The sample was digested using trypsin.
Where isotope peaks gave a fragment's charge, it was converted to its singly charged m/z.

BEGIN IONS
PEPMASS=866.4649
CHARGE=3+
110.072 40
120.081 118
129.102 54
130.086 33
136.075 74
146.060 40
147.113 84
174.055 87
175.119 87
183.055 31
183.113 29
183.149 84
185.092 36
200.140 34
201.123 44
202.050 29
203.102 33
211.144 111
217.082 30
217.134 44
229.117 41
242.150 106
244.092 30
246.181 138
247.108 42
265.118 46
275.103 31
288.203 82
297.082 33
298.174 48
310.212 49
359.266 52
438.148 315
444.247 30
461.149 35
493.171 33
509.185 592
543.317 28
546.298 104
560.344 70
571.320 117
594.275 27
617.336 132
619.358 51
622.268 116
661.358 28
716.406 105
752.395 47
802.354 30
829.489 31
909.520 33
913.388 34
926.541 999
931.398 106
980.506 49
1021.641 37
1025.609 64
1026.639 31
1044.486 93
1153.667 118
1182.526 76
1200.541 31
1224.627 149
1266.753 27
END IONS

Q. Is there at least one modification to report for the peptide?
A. No.

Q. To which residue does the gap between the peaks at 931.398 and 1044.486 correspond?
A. Spacing 113.088 -> leucine or isoleucine (L/I), residue mass 113.084.

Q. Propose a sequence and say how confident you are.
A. TTIQDQDELSSLLQVPLVAGTVNR (prob. 99%)

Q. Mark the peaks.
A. 926.541 = y9, 617.336 = y6, 1153.667 = y11, 931.398 = b8, 716.406 = y7, 546.298 = y5, 1044.486 = b9, 175.119 = y1, 1025.609 = y10, 310.212 = int VPL, 298.174 = b3-H2O, 185.092 = b2-H2O, 913.388 = b8-H2O, 909.520 = y9-NH3, 203.102 = b2, 1200.541 = b11-H2O, 829.489 = y8, 802.354 = b7, 444.247 = b4, 1266.753 = y12

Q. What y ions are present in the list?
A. y1, y5, y6, y7, y8, y9, y10, y11 and y12.

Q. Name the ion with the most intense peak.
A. The signal at m/z 926.541 is annotated y9: the last 9 residues (PLVAGTVNR), charge 1+.